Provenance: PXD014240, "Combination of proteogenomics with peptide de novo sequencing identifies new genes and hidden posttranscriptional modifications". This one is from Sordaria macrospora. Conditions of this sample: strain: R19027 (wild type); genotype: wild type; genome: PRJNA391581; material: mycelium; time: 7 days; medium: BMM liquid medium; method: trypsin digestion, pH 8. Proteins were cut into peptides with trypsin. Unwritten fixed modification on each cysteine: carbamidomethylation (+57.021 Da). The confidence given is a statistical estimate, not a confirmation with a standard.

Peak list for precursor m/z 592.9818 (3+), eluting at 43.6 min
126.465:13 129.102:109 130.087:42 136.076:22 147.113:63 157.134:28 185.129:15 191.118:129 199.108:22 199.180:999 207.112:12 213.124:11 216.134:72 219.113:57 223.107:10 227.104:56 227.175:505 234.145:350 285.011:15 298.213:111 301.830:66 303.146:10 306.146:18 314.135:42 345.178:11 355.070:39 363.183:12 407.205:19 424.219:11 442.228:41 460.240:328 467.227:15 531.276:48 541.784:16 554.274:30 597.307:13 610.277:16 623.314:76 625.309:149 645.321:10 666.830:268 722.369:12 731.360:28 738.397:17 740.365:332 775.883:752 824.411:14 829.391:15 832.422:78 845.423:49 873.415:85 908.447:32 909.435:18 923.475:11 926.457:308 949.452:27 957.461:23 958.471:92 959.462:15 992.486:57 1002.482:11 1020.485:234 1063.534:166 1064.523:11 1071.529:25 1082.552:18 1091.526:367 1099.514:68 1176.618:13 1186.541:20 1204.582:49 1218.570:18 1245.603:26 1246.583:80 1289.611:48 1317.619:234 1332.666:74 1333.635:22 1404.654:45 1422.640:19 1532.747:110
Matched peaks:
m/z 147.113: y1
m/z 234.145: y2
m/z 363.183: y3
m/z 460.240: y4
m/z 531.276: y5
m/z 645.321: y6
m/z 926.457: y9
m/z 1082.552: y10
m/z 541.784: y10^2+
m/z 623.314: y11^2+
m/z 666.830: y12^2+
m/z 740.365: y13^2+
m/z 775.883: y14^2+
m/z 832.422: y15^2+
m/z 227.175: b2
m/z 298.213: b3
m/z 129.102: y1-H2O
m/z 130.087: y1-NH3
m/z 216.134: y2-H2O
m/z 345.178: y3-H2O
m/z 442.228: y4-H2O
m/z 908.447: y9-H2O
m/z 909.435: y9-NH3
m/z 731.360: y13-H2O^2+
m/z 1532.747: y14-H2O
m/z 199.180: a2
m/z 157.134: int(LA-CO)
m/z 185.129: int(LA)
m/z 191.118: int(AF-CO)
m/z 199.108: int(PE-CO)
m/z 219.113: int(AF)
m/z 227.104: int(PE)
m/z 306.146: int(AFS)
m/z 314.135: int(PES)
m/z 407.205: int(SYR)
m/z 467.227: int(PPSNA)
m/z 554.274: int(FSYR)
m/z 136.076: immonium Y
Assignment: LLAFSYRPPSNAPESK
P(correct): 0.99
Other contenders: none
Modifications: none; Molecular formula: C81H125N21O24; Monoisotopic mass: 1775.9206 Da; Intensity explained: 69%; Bond coverage: 13 of 15; From protein: Myotubularin phosphatase domain-containing protein (SMACR_01920, A0A8S8ZGL7); Organism: Sordaria macrospora; Order not shown by the fragments: P8-S10